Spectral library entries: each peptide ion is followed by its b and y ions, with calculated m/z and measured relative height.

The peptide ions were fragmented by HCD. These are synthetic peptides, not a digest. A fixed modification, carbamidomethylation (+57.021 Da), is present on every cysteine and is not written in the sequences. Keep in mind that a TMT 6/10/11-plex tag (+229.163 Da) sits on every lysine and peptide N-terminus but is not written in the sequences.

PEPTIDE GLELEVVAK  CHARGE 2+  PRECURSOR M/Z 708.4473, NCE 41
771.445 = 100 <b5> | 529.318 = 94 <b3> | 287.192 = 53 <b1> | 447.313 = 52 <y2> | 376.276 = 47 <y1> |
870.513 = 39 <b6> | 400.276 = 38 <b2> | 642.402 = 38 <b4> | 546.381 = 31 <y3> | 645.450 = 18 <y4> |
969.582 = 15 <b7> | 774.492 = 10 <y5> | 887.576 = 7 <y6> | 1040.619 = 5 <b8> | 1016.619 = 3 <y7> |
1129.703 = 1 <y8>

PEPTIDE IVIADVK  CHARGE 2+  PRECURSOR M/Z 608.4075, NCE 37
475.344 = 100 <y2> | 343.254 = 98 <b1> | 442.323 = 74 <b2> | 376.276 = 47 <y1> | 741.471 = 40 <b5> |
661.408 = 34 <y4> | 555.407 = 31 <b3> | 774.492 = 24 <y5> | 590.371 = 22 <y3> | 873.561 = 21 <y6> |
626.444 = 14 <b4> | 840.539 = 6 <b6>

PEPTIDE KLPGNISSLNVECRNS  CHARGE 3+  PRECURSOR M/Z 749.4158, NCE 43
484.818 = 100 <b5++> | 294.218 = 42 <b1++> | 587.428 = 41 <b1> | 350.760 = 37 <b2++> | 536.225 = 34 <y4> |
584.876 = 28 <b7++> | 628.392 = 28 <b8++> | 427.797 = 26 <b4++> | 541.360 = 21 <b6++> | 700.512 = 19 <b2> |
1165.527 = 17 <y10> | 878.378 = 14 <y7> | 741.956 = 13 <b10++> | 968.629 = 13 <b5> | 1078.495 = 12 <y9> |
764.336 = 9 <y6> | 665.267 = 8 <y5> | 991.463 = 8 <y8> | 684.934 = 7 <b9++> | 1546.728 = 7 <y14> |
376.194 = 5 <y3> | 399.286 = 4 <b3++> | 1278.611 = 4 <y11> | 106.050 = 2 <y1> | 854.586 = 2 <b4> |
1449.675 = 2 <y13>

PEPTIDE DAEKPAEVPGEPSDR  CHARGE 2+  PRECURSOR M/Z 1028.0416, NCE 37
474.231 = 100 <y4> | 175.119 = 92 <y1> | 902.535 = 59 <b4> | 757.348 = 46 <y7> | 1153.548 = 44 <y11> |
1199.667 = 37 <b7> | 345.197 = 27 <b1> | 545.277 = 26 <b3> | 1298.736 = 22 <b8> | 855.947 = 17 <y14++> |
600.337 = 13 <b7++> | 416.234 = 11 <b2> | 755.907 = 10 <y12++> | 649.871 = 8 <b8++> | 1070.625 = 7 <b6> |
290.146 = 5 <y2> | 791.430 = 5 <b11++> | 985.458 = 5 <y9> | 1581.852 = 5 <b11> | 940.986 = 4 <b14++> |
999.588 = 4 <b5> | 1056.496 = 4 <y10> | 660.295 = 3 <y6> | 1510.806 = 3 <y12> | 377.178 = 2 <y3> |
603.273 = 2 <y5> | 726.909 = 2 <b10++> | 1710.886 = 2 <y14> | 1880.964 = 2 <b14>

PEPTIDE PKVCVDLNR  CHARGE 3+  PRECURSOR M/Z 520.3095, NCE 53
175.119 = 100 <y1> | 402.246 = 98 <y3> | 342.744 = 34 <b2++> | 472.294 = 24 <b4++> | 392.278 = 23 <b3++> |
579.341 = 15 <b6++> | 289.162 = 12 <y2> | 517.273 = 11 <y4> | 776.372 = 8 <y6> | 616.341 = 5 <y5> |
875.440 = 5 <y7>